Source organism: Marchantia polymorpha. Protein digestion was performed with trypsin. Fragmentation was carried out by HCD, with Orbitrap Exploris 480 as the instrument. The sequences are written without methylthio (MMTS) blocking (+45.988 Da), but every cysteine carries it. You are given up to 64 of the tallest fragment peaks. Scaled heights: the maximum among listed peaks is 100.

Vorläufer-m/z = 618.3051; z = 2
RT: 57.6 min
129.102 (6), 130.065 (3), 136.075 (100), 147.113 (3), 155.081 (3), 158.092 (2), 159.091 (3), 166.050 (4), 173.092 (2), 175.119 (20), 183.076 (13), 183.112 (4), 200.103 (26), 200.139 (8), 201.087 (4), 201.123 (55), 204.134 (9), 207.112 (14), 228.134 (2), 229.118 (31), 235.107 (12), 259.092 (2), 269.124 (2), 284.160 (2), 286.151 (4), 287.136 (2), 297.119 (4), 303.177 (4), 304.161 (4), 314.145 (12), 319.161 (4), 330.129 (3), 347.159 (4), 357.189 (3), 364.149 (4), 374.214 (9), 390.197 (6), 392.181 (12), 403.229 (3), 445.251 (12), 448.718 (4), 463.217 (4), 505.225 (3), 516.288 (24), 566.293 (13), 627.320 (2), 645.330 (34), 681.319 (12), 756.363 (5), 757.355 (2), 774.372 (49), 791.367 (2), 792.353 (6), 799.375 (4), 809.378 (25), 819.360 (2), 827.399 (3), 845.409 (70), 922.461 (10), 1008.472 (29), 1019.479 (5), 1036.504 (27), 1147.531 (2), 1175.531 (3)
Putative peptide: AQNIQDYVER
Reliability: near certain, 99%
Modifications: none; Formula: C52H82N16O19; Intensity explained: 40%; Backbone bonds with an ion: 8 of 9; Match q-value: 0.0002; Precursor neutral mass: 1234.596 Da; Stretches of unproven order: A1-Q2
Peak assignments:
ion	m/z
immonium Y	136.08
y1-NH3	158.09
y1	175.12
b2-NH3	183.08
b2	200.10
a3	286.15
y2-NH3	287.14
b3-NH3	297.12
y2	304.16
b3	314.15
int YVE	392.18
y3	403.23
y4	566.29
y5	681.32
y6-H2O	791.37
y6-NH3	792.35
y6	809.38
y7	922.46
y8-NH3	1019.48
y8	1036.50
y9-NH3	1147.53